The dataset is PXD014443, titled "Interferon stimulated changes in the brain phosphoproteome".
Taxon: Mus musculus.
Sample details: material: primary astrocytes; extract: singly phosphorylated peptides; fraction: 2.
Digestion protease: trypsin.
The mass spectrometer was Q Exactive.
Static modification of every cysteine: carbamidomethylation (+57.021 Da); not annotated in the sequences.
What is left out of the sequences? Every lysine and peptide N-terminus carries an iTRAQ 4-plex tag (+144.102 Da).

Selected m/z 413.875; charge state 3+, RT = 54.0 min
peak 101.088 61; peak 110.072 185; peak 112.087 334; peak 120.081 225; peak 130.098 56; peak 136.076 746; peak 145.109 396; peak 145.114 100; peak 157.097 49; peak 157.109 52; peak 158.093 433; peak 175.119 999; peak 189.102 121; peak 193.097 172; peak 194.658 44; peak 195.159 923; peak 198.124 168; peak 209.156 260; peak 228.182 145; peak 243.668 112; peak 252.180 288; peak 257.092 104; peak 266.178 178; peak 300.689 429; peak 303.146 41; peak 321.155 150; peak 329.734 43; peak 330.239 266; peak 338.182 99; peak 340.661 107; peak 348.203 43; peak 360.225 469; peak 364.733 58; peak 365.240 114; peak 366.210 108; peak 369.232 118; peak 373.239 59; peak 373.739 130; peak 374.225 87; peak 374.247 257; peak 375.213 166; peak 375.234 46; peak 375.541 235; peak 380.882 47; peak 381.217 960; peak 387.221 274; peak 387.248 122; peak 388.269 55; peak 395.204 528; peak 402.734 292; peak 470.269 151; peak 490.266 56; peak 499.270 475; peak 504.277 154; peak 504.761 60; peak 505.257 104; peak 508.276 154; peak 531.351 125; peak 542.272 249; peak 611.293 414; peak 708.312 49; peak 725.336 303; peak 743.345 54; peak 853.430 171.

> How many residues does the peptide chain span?
Number of residues: 7.

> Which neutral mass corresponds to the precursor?
1238.603 Da; that is (m/z − 1.00728) times 3.

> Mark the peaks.
175.119 (y(1)) | 338.182 (y(2)) | 395.204 (y(3)) | 542.272 (y(4)) | 209.156 (b(1)++) | 531.351 (b(2)) | 266.178 (b(2)++) | 157.109 (y(1)-H2O) | 158.093 (y(1)-NH3) | 321.155 (y(2)-NH3) | 611.293 (y(5)-H3PO4) | 725.336 (y(6)-H3PO4) | 300.689 (b(3)-H3PO4++) | 374.225 (b(4)-H3PO4++) | 402.734 (b(5)-H3PO4++) | 381.217 (precursor-H3PO4+++) | 112.087 (Imm-R-NH3) | 120.081 (Imm-F) | 136.076 (Imm-Y) | 145.109 (intact tag)

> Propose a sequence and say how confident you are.
KNS[Phospho]FGYR - 0.99